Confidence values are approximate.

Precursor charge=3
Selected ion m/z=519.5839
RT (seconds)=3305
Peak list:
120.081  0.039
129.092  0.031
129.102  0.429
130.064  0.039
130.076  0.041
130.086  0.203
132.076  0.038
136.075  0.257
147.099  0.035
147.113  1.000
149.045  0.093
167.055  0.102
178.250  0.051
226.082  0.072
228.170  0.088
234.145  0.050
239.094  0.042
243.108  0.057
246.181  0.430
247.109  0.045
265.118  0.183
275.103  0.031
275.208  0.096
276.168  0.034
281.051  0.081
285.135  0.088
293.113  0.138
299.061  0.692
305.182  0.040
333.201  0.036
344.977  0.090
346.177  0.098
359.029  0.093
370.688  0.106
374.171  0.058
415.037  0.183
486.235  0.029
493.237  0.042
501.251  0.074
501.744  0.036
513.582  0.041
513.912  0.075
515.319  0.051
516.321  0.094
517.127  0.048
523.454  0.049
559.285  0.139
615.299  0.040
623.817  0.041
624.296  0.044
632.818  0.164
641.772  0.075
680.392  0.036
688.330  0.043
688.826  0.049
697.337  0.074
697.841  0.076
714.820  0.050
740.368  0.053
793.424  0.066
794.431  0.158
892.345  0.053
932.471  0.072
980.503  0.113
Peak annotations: 147.113 = y1 | 129.102 = y1-18 | 136.075 = imm. Y | 130.086 = y1-17 | 265.118 = a2 | 632.818 = y10^2+ | 559.285 = y9^2+ | 293.113 = b2 | 980.503 = y8 | 275.208 = y2 | 285.135 = int FH | 697.841 = y11^2+ iso1 | 641.772 = b10^2+ | 513.912 = parent-17^3+ | 697.337 = y11^2+ | 892.345 = b7 | 688.826 = y11-17^2+ | 688.330 = y11-18^2+ | 513.582 = parent-18^3+ | 623.817 = y10-18^2+ | 120.081 = imm. F | 333.201 = y5^2+ | 276.168 = int FK | 275.103 = b2-18
Putative IDs:
1. YEFHGEEFKDKK: very high, 99%
Mods: none
Elemental formula: C72H101N17O22
Calculated monoisotopic mass: 1555.7307 Da
Explained intensity: 49%
Bonds covered: 7 of 11
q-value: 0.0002

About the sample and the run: Conditions of this sample: organism: Saccharomyces cerevisiae. The peptides result from digestion with trypsin. Fragmentation used: HCD.